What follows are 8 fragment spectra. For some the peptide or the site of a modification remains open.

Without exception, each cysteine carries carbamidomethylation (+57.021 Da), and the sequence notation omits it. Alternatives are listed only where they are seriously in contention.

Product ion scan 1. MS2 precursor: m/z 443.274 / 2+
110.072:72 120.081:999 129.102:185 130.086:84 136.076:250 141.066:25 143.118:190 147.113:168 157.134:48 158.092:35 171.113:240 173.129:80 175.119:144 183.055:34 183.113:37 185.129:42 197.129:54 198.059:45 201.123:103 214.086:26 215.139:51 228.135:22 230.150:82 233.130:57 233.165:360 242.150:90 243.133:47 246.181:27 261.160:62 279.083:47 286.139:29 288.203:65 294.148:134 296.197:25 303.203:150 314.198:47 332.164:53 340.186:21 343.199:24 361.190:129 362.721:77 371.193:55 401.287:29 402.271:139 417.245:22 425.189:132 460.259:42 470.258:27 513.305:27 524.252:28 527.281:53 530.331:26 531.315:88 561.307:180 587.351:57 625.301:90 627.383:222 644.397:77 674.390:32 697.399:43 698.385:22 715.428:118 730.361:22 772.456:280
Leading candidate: LGALEVGVK (confident, 99%)
Order not fixed by the main ion series: none
Labelled peaks:
110.072 72 ?
120.081 999 ?
129.102 185 y1-H2O
130.086 84 y1-NH3
136.076 250 ?
141.066 25 ?
143.118 190 a2
147.113 168 y1
157.134 48 ?
158.092 35 ?
171.113 240 b2
173.129 80 ?
175.119 144 ?
183.055 34 ?
183.113 37 ?
185.129 42 ?
197.129 54 ?
198.059 45 ?
201.123 103 ?
214.086 26 ?
215.139 51 ?
228.135 22 ?
230.150 82 ?
233.130 57 ?
233.165 360 ?
242.150 90 b3
243.133 47 ?
246.181 27 y2
261.160 62 ?
279.083 47 ?
286.139 29 int(EVG)
288.203 65 ?
294.148 134 ?
296.197 25 ?
303.203 150 y3
314.198 47 ?
332.164 53 ?
340.186 21 ?
343.199 24 ?
361.190 129 ?
362.721 77 ?
371.193 55 int(GALE)
401.287 29 ?
402.271 139 y4
417.245 22 ?
425.189 132 ?
460.259 42 ?
470.258 27 ?
513.305 27 y5-H2O
524.252 28 ?
527.281 53 ?
530.331 26 ?
531.315 88 y5
561.307 180 ?
587.351 57 ?
625.301 90 ?
627.383 222 ?
644.397 77 y6
674.390 32 ?
697.399 43 ?
698.385 22 ?
715.428 118 y7
730.361 22 ?
772.456 280 y8

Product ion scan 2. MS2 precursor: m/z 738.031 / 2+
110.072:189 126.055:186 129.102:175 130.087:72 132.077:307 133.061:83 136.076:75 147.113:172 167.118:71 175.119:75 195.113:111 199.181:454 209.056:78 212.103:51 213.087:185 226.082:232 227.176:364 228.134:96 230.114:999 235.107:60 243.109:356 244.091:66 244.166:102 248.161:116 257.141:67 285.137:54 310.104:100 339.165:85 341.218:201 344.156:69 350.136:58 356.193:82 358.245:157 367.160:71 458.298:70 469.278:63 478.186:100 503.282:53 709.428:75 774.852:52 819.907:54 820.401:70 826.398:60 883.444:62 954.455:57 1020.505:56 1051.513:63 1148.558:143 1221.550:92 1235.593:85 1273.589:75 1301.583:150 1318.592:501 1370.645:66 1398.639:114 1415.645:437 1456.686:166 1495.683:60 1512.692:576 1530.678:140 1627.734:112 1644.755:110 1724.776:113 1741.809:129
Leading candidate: no reliable match

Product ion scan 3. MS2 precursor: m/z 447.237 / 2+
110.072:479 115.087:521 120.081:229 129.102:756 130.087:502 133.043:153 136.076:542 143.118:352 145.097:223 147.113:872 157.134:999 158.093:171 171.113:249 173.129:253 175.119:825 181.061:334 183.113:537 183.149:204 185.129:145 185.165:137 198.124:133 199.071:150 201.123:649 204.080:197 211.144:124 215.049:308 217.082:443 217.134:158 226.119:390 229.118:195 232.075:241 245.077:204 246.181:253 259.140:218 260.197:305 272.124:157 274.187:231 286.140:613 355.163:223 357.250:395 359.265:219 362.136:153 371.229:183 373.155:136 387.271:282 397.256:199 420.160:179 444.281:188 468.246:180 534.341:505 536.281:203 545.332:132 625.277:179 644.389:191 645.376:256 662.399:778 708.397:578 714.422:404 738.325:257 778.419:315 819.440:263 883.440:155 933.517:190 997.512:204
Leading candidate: ACQFLVR (fairly confident, 95%)
Order not fixed by the main ion series: A1-C2
Labelled peaks:
110.072 479 ?
115.087 521 ?
120.081 229 imm F
129.102 756 ?
130.087 502 ?
133.043 153 imm C(cam)
136.076 542 ?
143.118 352 ?
145.097 223 ?
147.113 872 ?
157.134 999 ?
158.093 171 y1-NH3
171.113 249 ?
173.129 253 ?
175.119 825 y1
181.061 334 ?
183.113 537 ?
183.149 204 ?
185.129 145 ?
185.165 137 ?
198.124 133 ?
199.071 150 ?
201.123 649 ?
204.080 197 a2
211.144 124 ?
215.049 308 ?
217.082 443 ?
217.134 158 ?
226.119 390 ?
229.118 195 ?
232.075 241 b2
245.077 204 ?
246.181 253 ?
259.140 218 ?
260.197 305 ?
272.124 157 ?
274.187 231 y2
286.140 613 ?
355.163 223 ?
357.250 395 ?
359.265 219 ?
362.136 153 ?
371.229 183 ?
373.155 136 ?
387.271 282 y3
397.256 199 ?
420.160 179 ?
444.281 188 ?
468.246 180 ?
534.341 505 y4
536.281 203 ?
545.332 132 ?
625.277 179 ?
644.389 191 ?
645.376 256 y5-NH3
662.399 778 y5
708.397 578 ?
714.422 404 ?
738.325 257 ?
778.419 315 ?
819.440 263 ?
883.440 155 ?
933.517 190 ?
997.512 204 ?

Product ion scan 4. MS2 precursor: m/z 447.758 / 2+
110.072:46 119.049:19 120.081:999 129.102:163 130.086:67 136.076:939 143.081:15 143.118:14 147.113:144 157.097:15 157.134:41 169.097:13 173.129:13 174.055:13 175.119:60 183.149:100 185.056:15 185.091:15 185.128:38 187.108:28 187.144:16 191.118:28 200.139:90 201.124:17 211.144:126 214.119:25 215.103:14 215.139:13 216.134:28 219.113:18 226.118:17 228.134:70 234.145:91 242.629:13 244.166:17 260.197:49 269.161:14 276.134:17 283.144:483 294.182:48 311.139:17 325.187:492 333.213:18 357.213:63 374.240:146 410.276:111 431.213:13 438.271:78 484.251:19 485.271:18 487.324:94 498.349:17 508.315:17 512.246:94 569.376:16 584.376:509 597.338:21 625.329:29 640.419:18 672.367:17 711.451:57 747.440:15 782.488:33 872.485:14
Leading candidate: FYPLNIK (fairly confident, 95%)
Order not fixed by the main ion series: none
Labelled peaks:
110.072 46 ?
119.049 19 ?
120.081 999 imm F
129.102 163 y1-H2O
130.086 67 y1-NH3
136.076 939 imm Y
143.081 15 ?
143.118 14 ?
147.113 144 y1
157.097 15 ?
157.134 41 ?
169.097 13 ?
173.129 13 ?
174.055 13 ?
175.119 60 ?
183.149 100 int(PL-CO)
185.056 15 ?
185.091 15 ?
185.128 38 ?
187.108 28 ?
187.144 16 ?
191.118 28 ?
200.139 90 int(LN-CO)
201.124 17 ?
211.144 126 int(PL)
214.119 25 ?
215.103 14 ?
215.139 13 ?
216.134 28 ?
219.113 18 ?
226.118 17 ?
228.134 70 int(LN)
234.145 91 ?
242.629 13 ?
244.166 17 y4++
260.197 49 y2
269.161 14 ?
276.134 17 ?
283.144 483 a2
294.182 48 ?
311.139 17 b2
325.187 492 int(PLN)
333.213 18 ?
357.213 63 y3-NH3
374.240 146 y3
410.276 111 ?
431.213 13 ?
438.271 78 int(PLNI)
484.251 19 ?
485.271 18 ?
487.324 94 y4
498.349 17 ?
508.315 17 ?
512.246 94 ?
569.376 16 ?
584.376 509 y5
597.338 21 ?
625.329 29 ?
640.419 18 ?
672.367 17 ?
711.451 57 ?
747.440 15 y6
782.488 33 ?
872.485 14 ?

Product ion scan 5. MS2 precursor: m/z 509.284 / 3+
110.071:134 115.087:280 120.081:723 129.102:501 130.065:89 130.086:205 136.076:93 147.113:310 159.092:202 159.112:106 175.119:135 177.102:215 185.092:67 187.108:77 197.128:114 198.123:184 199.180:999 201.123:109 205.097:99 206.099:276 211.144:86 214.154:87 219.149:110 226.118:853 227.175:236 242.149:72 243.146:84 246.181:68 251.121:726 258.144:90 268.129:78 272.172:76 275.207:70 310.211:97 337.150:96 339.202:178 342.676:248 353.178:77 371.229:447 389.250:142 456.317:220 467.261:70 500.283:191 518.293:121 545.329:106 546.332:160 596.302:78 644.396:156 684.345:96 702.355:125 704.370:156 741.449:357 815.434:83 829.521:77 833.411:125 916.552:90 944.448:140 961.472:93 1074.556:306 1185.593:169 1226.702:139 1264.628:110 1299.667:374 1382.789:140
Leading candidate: LLPQLQEWENKK (confident, 99%)
Order not fixed by the main ion series: P3-Q4
Labelled peaks:
110.071 134 ?
115.087 280 ?
120.081 723 ?
129.102 501 y1-H2O
130.065 89 ?
130.086 205 y1-NH3
136.076 93 ?
147.113 310 y1
159.092 202 imm W
159.112 106 ?
175.119 135 ?
177.102 215 ?
185.092 67 ?
187.108 77 ?
197.128 114 ?
198.123 184 ?
199.180 999 a2
201.123 109 ?
205.097 99 ?
206.099 276 ?
211.144 86 ?
214.154 87 ?
219.149 110 ?
226.118 853 ?
227.175 236 b2
242.149 72 ?
243.146 84 ?
246.181 68 ?
251.121 726 ?
258.144 90 ?
268.129 78 ?
272.172 76 ?
275.207 70 y2
310.211 97 ?
337.150 96 ?
339.202 178 int(LPQ)
342.676 248 ?
353.178 77 ?
371.229 447 ?
389.250 142 y3
456.317 220 ?
467.261 70 int(PQLQ)
500.283 191 y4-H2O
518.293 121 y4
545.329 106 ?
546.332 160 ?
596.302 78 int(PQLQE)
644.396 156 ?
684.345 96 ?
702.355 125 ?
704.370 156 y5
741.449 357 ?
815.434 83 ?
829.521 77 ?
833.411 125 y6
916.552 90 ?
944.448 140 y7-NH3
961.472 93 y7
1074.556 306 y8
1185.593 169 y9-NH3
1226.702 139 ?
1264.628 110 ?
1299.667 374 y10
1382.789 140 ?

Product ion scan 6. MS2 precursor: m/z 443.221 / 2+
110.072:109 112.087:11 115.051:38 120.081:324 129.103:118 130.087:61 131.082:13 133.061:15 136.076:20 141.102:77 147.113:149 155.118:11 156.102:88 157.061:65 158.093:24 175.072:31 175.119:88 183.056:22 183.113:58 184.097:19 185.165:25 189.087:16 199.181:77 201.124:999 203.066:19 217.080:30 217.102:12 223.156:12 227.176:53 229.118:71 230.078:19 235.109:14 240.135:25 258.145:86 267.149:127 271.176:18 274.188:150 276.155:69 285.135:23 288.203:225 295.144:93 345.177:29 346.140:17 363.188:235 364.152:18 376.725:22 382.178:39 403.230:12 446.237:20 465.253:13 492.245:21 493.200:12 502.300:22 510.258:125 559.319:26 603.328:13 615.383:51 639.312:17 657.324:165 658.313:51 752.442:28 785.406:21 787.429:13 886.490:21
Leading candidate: DIFFSEK (fairly confident, 90%)
Order not fixed by the main ion series: D1-I2
Labelled peaks:
110.072 109 ?
112.087 11 ?
115.051 38 ?
120.081 324 imm F
129.103 118 y1-H2O
130.087 61 y1-NH3
131.082 13 ?
133.061 15 ?
136.076 20 ?
141.102 77 ?
147.113 149 y1
155.118 11 ?
156.102 88 ?
157.061 65 ?
158.093 24 ?
175.072 31 ?
175.119 88 ?
183.056 22 ?
183.113 58 ?
184.097 19 ?
185.165 25 ?
189.087 16 int(SE-CO)
199.181 77 ?
201.124 999 a2
203.066 19 ?
217.080 30 int(SE)
217.102 12 ?
223.156 12 ?
227.176 53 ?
229.118 71 b2
230.078 19 ?
235.109 14 int(FS)
240.135 25 ?
258.145 86 y2-H2O
267.149 127 int(FF-CO)
271.176 18 ?
274.188 150 ?
276.155 69 y2
285.135 23 ?
288.203 225 ?
295.144 93 int(FF)
345.177 29 y3-H2O
346.140 17 int(FSE-H2O)
363.188 235 y3
364.152 18 int(FSE)
376.725 22 ?
382.178 39 int(FFS)
403.230 12 ?
446.237 20 ?
465.253 13 ?
492.245 21 y4-H2O
493.200 12 ?
502.300 22 ?
510.258 125 y4
559.319 26 ?
603.328 13 ?
615.383 51 ?
639.312 17 y5-H2O
657.324 165 y5
658.313 51 ?
752.442 28 ?
785.406 21 ?
787.429 13 ?
886.490 21 ?

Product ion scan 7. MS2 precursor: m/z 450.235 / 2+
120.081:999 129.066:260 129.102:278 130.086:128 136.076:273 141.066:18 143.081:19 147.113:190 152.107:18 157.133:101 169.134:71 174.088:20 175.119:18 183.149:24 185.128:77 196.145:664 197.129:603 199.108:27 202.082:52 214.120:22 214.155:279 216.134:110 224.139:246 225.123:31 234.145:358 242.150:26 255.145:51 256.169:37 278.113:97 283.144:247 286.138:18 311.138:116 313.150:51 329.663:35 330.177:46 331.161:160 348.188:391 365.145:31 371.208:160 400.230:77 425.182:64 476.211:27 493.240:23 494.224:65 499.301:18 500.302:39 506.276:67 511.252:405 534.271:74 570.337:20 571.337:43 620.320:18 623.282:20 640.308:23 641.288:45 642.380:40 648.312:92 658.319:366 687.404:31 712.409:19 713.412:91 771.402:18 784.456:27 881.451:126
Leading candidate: QIFYNSK (confident, 99%)
Order not fixed by the main ion series: none
Labelled peaks:
120.081 999 imm F
129.066 260 ?
129.102 278 y1-H2O
130.086 128 y1-NH3
136.076 273 imm Y
141.066 18 ?
143.081 19 ?
147.113 190 y1
152.107 18 ?
157.133 101 ?
169.134 71 ?
174.088 20 int(NS-CO)
175.119 18 ?
183.149 24 ?
185.128 77 ?
196.145 664 ?
197.129 603 ?
199.108 27 ?
202.082 52 int(NS)
214.120 22 ?
214.155 279 a2
216.134 110 y2-H2O
224.139 246 b2-H2O
225.123 31 b2-NH3
234.145 358 y2
242.150 26 b2
255.145 51 ?
256.169 37 ?
278.113 97 int(YN)
283.144 247 int(FY-CO)
286.138 18 ?
311.138 116 int(FY)
313.150 51 ?
329.663 35 y5++
330.177 46 y3-H2O
331.161 160 y3-NH3
348.188 391 y3
365.145 31 int(YNS)
371.208 160 b3-H2O
400.230 77 ?
425.182 64 int(FYN)
476.211 27 ?
493.240 23 y4-H2O
494.224 65 y4-NH3
499.301 18 ?
500.302 39 ?
506.276 67 ?
511.252 405 y4
534.271 74 b4-H2O
570.337 20 ?
571.337 43 ?
620.320 18 ?
623.282 20 ?
640.308 23 y5-H2O
641.288 45 y5-NH3
642.380 40 ?
648.312 92 b5-H2O
658.319 366 y5
687.404 31 ?
712.409 19 ?
713.412 91 ?
771.402 18 y6
784.456 27 ?
881.451 126 ?

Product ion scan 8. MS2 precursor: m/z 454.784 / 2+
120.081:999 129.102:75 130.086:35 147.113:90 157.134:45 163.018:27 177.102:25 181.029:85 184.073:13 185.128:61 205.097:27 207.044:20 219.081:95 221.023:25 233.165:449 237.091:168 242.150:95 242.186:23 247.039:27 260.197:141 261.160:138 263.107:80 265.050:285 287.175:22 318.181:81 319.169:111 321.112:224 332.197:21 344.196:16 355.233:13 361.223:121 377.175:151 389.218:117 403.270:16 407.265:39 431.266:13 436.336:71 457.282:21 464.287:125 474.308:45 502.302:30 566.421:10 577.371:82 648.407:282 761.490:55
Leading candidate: FLALGFLK (confident, 99%)
Order not fixed by the main ion series: none
Labelled peaks:
120.081 999 imm F
129.102 75 y1-H2O
130.086 35 y1-NH3
147.113 90 y1
157.134 45 int(LA-CO)
163.018 27 ?
177.102 25 int(GF-CO)
181.029 85 ?
184.073 13 ?
185.128 61 int(LA)
205.097 27 int(GF)
207.044 20 ?
219.081 95 ?
221.023 25 ?
233.165 449 a2
237.091 168 ?
242.150 95 int(ALG)
242.186 23 y2-H2O
247.039 27 ?
260.197 141 y2
261.160 138 b2
263.107 80 ?
265.050 285 ?
287.175 22 ?
318.181 81 int(LGF)
319.169 111 ?
321.112 224 ?
332.197 21 b3
344.196 16 ?
355.233 13 int(LALG)
361.223 121 ?
377.175 151 ?
389.218 117 int(ALGF)
403.270 16 ?
407.265 39 y3
431.266 13 int(LGFL)
436.336 71 ?
457.282 21 ?
464.287 125 y4
474.308 45 a5
502.302 30 b5
566.421 10 ?
577.371 82 y5
648.407 282 y6
761.490 55 y7

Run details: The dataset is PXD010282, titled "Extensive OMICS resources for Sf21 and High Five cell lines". The study's record names Spodoptera frugiperda and Trichoplusia ni. The protease used was trypsin. Fragment peaks have been charge-reduced to 1+ wherever their charge could be determined.